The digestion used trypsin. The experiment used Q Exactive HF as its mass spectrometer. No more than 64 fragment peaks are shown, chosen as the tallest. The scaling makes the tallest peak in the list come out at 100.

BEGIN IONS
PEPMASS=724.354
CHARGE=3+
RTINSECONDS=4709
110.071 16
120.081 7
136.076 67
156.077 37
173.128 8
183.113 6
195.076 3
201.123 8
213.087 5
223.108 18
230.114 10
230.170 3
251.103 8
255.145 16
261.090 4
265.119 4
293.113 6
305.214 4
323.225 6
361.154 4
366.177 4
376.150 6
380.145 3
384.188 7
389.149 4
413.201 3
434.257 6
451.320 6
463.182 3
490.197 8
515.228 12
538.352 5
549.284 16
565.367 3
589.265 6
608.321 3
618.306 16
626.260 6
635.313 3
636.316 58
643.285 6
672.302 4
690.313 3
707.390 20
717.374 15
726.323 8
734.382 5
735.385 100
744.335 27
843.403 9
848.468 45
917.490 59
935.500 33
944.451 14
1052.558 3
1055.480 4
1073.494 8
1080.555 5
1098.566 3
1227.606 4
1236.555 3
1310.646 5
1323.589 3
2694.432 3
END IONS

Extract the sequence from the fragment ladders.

The precursor at m/z 724.354, charge 3+, has a neutral mass of 2170.040 Da.

y series, read from the C-terminus, starting from water plus a proton (19.018):
y1 156.077: +137.059 = H
y2 255.145: +99.068 = V
y3 384.188: +129.043 = E
y4 515.228: +131.040 = M
y5 643.285: +128.057 = Q
y6 744.335: +101.050 = T
y7 843.403: +99.068 = V
y8 944.451: +101.048 = T
y9 1073.494: +129.043 = E
y10 1236.555: +163.061 = Y
y11 1323.589: +87.034 = S
What is left from the last y ion to MH+: 847.46 = unidentified residues

b ladder, read from the N-terminal end, beginning with a proton (1.007):
b1 434.257: +433.250 = E with the terminal +304.21
b2 549.284: +115.027 = D
b3 636.316: +87.032 = S
b4 735.385: +99.069 = V
b5 848.468: +113.083 = L/I
b6 935.500: +87.032 = S
b7 1098.566: +163.066 = Y
b8 1227.606: +129.040 = E

The match is the peptide (+304.21)-EDSVLSYETVTQMEVH. Its calculated mass is 2170.042 Da. Telling L from I takes more than these masses.

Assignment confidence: high
Assigned peaks:
imm(H) 110.071
imm(Y) 136.076
y1 156.077
internal LS-CO 173.128
internal LS-H2O 183.113
internal LS 201.123
internal SY-CO 223.108
internal TQ 230.114
internal SY 251.103
y2 255.145
internal ME 261.090
internal YE-CO 265.119
internal YE 293.113
whole tag 305.214
internal TQM 361.154
y3-H2O 366.177
internal SYE 380.145
y3 384.188
internal QME 389.149
y7-H2O^2 413.201
b1 434.257
internal TQME 490.197
y4 515.228
b2 549.284
a3 608.321
b3-H2O 618.306
y5-NH3 626.260
b3 636.316
y5 643.285
a4 707.390
b4-H2O 717.374
y6-H2O 726.323
b4 735.385
y6 744.335
y7 843.403
b5 848.468
b6-H2O 917.490
b6 935.500
y8 944.451
y9-H2O 1055.480
y9 1073.494
b7-H2O 1080.555
b7 1098.566
b8 1227.606
y10 1236.555
b9-H2O 1310.646
y11 1323.589